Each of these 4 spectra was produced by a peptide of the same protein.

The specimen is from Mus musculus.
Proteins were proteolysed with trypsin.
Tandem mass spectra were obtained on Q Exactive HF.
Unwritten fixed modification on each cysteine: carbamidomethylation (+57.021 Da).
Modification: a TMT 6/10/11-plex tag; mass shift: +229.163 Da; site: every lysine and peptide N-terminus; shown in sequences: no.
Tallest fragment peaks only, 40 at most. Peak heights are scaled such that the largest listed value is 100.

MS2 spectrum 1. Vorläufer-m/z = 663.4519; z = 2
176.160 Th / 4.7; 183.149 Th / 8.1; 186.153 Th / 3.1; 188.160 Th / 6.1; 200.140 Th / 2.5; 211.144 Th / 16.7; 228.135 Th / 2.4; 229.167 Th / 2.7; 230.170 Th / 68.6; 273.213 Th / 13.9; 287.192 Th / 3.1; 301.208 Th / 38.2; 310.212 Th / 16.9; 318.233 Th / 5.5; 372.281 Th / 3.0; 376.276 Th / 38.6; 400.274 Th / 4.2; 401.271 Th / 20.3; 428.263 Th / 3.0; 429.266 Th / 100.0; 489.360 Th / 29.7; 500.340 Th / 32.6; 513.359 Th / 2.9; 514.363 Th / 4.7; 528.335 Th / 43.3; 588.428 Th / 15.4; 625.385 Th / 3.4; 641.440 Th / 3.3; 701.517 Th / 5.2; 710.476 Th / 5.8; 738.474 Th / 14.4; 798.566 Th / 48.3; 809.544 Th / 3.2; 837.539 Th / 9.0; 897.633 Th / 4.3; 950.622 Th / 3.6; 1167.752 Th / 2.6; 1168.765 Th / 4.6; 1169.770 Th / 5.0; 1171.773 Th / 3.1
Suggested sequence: AQVPLVIK (firm)
Annotated peaks:
176.160 Th / 4.7 [?]; 183.149 Th / 8.1 [internal PL-CO]; 186.153 Th / 3.1 [?]; 188.160 Th / 6.1 [?]; 200.140 Th / 2.5 [internal QV-CO]; 211.144 Th / 16.7 [internal PL]; 228.135 Th / 2.4 [internal QV]; 229.167 Th / 2.7 [?]; 230.170 Th / 68.6 [cleaved tag]; 273.213 Th / 13.9 [a1]; 287.192 Th / 3.1 [?]; 301.208 Th / 38.2 [b1]; 310.212 Th / 16.9 [internal VPL]; 318.233 Th / 5.5 [?]; 372.281 Th / 3.0 [?]; 376.276 Th / 38.6 [y1]; 400.274 Th / 4.2 [?]; 401.271 Th / 20.3 [a2]; 428.263 Th / 3.0 [?]; 429.266 Th / 100.0 [b2]; 489.360 Th / 29.7 [y2]; 500.340 Th / 32.6 [a3]; 513.359 Th / 2.9 [?]; 514.363 Th / 4.7 [?]; 528.335 Th / 43.3 [b3]; 588.428 Th / 15.4 [y3]; 625.385 Th / 3.4 [b4]; 641.440 Th / 3.3 [?]; 701.517 Th / 5.2 [y4]; 710.476 Th / 5.8 [a5]; 738.474 Th / 14.4 [b5]; 798.566 Th / 48.3 [y5]; 809.544 Th / 3.2 [a6]; 837.539 Th / 9.0 [b6]; 897.633 Th / 4.3 [y6]; 950.622 Th / 3.6 [b7]; 1167.752 Th / 2.6 [?]; 1168.765 Th / 4.6 [?]; 1169.770 Th / 5.0 [?]; 1171.773 Th / 3.1 [?]

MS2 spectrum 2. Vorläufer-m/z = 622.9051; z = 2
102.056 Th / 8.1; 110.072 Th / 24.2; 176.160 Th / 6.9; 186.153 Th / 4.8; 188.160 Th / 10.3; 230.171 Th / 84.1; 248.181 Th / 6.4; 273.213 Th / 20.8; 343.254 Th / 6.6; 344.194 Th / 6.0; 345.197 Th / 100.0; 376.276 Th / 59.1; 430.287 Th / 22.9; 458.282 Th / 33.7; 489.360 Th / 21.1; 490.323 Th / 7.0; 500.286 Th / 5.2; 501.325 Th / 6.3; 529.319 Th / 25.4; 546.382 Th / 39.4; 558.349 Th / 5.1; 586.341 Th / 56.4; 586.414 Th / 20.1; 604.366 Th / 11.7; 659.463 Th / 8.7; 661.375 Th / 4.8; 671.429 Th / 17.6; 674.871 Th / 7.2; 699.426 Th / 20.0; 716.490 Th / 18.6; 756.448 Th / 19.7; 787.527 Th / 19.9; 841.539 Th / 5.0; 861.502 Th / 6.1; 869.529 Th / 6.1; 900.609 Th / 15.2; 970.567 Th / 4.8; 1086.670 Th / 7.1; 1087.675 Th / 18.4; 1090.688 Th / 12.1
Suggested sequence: DIAGIGLK (firm)
Annotated peaks:
102.056 Th / 8.1 [?]; 110.072 Th / 24.2 [?]; 176.160 Th / 6.9 [?]; 186.153 Th / 4.8 [?]; 188.160 Th / 10.3 [?]; 230.171 Th / 84.1 [cleaved tag]; 248.181 Th / 6.4 [?]; 273.213 Th / 20.8 [?]; 343.254 Th / 6.6 [?]; 344.194 Th / 6.0 [?]; 345.197 Th / 100.0 [b1]; 376.276 Th / 59.1 [y1]; 430.287 Th / 22.9 [a2]; 458.282 Th / 33.7 [b2]; 489.360 Th / 21.1 [y2]; 490.323 Th / 7.0 [?]; 500.286 Th / 5.2 [?]; 501.325 Th / 6.3 [a3]; 529.319 Th / 25.4 [b3]; 546.382 Th / 39.4 [y3]; 558.349 Th / 5.1 [a4]; 586.341 Th / 56.4 [b4]; 586.414 Th / 20.1 [?]; 604.366 Th / 11.7 [?]; 659.463 Th / 8.7 [y4]; 661.375 Th / 4.8 [?]; 671.429 Th / 17.6 [a5]; 674.871 Th / 7.2 [?]; 699.426 Th / 20.0 [b5]; 716.490 Th / 18.6 [y5]; 756.448 Th / 19.7 [b6]; 787.527 Th / 19.9 [y6]; 841.539 Th / 5.0 [a7]; 861.502 Th / 6.1 [?]; 869.529 Th / 6.1 [b7]; 900.609 Th / 15.2 [y7]; 970.567 Th / 4.8 [?]; 1086.670 Th / 7.1 [?]; 1087.675 Th / 18.4 [?]; 1090.688 Th / 12.1 [?]

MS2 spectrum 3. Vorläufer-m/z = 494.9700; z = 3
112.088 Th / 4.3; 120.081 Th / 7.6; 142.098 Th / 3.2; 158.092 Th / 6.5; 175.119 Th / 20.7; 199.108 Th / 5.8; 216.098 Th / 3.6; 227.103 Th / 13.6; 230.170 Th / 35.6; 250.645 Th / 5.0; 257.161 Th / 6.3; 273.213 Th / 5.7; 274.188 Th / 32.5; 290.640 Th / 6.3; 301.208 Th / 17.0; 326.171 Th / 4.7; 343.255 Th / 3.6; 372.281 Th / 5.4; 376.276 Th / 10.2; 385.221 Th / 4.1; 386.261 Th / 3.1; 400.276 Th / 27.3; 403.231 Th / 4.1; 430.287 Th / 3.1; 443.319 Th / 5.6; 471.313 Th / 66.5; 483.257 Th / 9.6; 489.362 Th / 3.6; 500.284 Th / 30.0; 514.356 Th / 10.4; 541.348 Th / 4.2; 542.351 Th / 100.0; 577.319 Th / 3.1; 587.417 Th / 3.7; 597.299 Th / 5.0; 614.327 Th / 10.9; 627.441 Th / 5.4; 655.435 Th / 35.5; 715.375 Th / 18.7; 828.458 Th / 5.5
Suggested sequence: AVAALLTNPEVR (firm)
Annotated peaks:
112.088 Th / 4.3 [imm. R-NH3]; 120.081 Th / 7.6 [?]; 142.098 Th / 3.2 [?]; 158.092 Th / 6.5 [y1-NH3]; 175.119 Th / 20.7 [y1]; 199.108 Th / 5.8 [internal PE-CO]; 216.098 Th / 3.6 [internal TN]; 227.103 Th / 13.6 [internal PE]; 230.170 Th / 35.6 [cleaved tag]; 250.645 Th / 5.0 [y4++]; 257.161 Th / 6.3 [y2-NH3]; 273.213 Th / 5.7 [a1]; 274.188 Th / 32.5 [y2]; 290.640 Th / 6.3 [?]; 301.208 Th / 17.0 [b1]; 326.171 Th / 4.7 [internal PEV]; 343.255 Th / 3.6 [?]; 372.281 Th / 5.4 [a2]; 376.276 Th / 10.2 [?]; 385.221 Th / 4.1 [y3-H2O]; 386.261 Th / 3.1 [?]; 400.276 Th / 27.3 [b2]; 403.231 Th / 4.1 [y3]; 430.287 Th / 3.1 [?]; 443.319 Th / 5.6 [a3]; 471.313 Th / 66.5 [b3]; 483.257 Th / 9.6 [y4-NH3]; 489.362 Th / 3.6 [?]; 500.284 Th / 30.0 [y4]; 514.356 Th / 10.4 [a4]; 541.348 Th / 4.2 [?]; 542.351 Th / 100.0 [b4]; 577.319 Th / 3.1 [?]; 587.417 Th / 3.7 [?]; 597.299 Th / 5.0 [y5-NH3]; 614.327 Th / 10.9 [y5]; 627.441 Th / 5.4 [a5]; 655.435 Th / 35.5 [b5]; 715.375 Th / 18.7 [y6]; 828.458 Th / 5.5 [y7]

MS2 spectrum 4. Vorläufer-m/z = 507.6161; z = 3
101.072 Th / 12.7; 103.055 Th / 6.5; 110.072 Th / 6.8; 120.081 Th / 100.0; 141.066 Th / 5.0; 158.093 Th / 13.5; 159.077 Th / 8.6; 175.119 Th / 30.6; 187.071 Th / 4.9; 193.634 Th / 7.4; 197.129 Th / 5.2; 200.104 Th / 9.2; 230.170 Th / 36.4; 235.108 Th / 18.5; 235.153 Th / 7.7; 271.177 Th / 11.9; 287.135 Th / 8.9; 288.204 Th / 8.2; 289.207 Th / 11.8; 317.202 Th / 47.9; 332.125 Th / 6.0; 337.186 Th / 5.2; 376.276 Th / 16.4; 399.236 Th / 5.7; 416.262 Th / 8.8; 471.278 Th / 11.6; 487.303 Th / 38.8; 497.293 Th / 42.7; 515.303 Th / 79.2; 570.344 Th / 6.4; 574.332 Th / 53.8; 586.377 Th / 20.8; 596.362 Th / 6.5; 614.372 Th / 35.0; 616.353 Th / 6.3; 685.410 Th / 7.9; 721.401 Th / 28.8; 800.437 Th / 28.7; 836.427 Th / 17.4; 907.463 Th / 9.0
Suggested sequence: SPTVADFSAQIR (firm)
Annotated peaks:
101.072 Th / 12.7 [imm. Q]; 103.055 Th / 6.5 [?]; 110.072 Th / 6.8 [?]; 120.081 Th / 100.0 [imm. F]; 141.066 Th / 5.0 [internal SA-H2O]; 158.093 Th / 13.5 [y1-NH3]; 159.077 Th / 8.6 [internal SA]; 175.119 Th / 30.6 [y1]; 187.071 Th / 4.9 [internal AD]; 193.634 Th / 7.4 [?]; 197.129 Th / 5.2 [?]; 200.104 Th / 9.2 [internal AQ]; 230.170 Th / 36.4 [cleaved tag]; 235.108 Th / 18.5 [internal FS]; 235.153 Th / 7.7 [?]; 271.177 Th / 11.9 [y2-NH3]; 287.135 Th / 8.9 [internal SAQ]; 288.204 Th / 8.2 [y2]; 289.207 Th / 11.8 [a1]; 317.202 Th / 47.9 [b1]; 332.125 Th / 6.0 [?]; 337.186 Th / 5.2 [?]; 376.276 Th / 16.4 [?]; 399.236 Th / 5.7 [y3-NH3]; 416.262 Th / 8.8 [y3]; 471.278 Th / 11.6 [?]; 487.303 Th / 38.8 [y4]; 497.293 Th / 42.7 [b3-H2O]; 515.303 Th / 79.2 [b3]; 570.344 Th / 6.4 [?]; 574.332 Th / 53.8 [y5]; 586.377 Th / 20.8 [a4]; 596.362 Th / 6.5 [b4-H2O]; 614.372 Th / 35.0 [b4]; 616.353 Th / 6.3 [?]; 685.410 Th / 7.9 [b5]; 721.401 Th / 28.8 [y6]; 800.437 Th / 28.7 [b6]; 836.427 Th / 17.4 [y7]; 907.463 Th / 9.0 [y8]

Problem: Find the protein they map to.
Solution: Cullin-associated NEDD8-dissociated protein 2 (Cand2, Q6ZQ73).

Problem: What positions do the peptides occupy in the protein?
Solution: DIAGIGLK (104-111), AQVPLVIK (431-438), AVAALLTNPEVR (1183-1194), SPTVADFSAQIR (1196-1207).

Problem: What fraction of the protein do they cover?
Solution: Coverage = 40/1235 residues = 3%.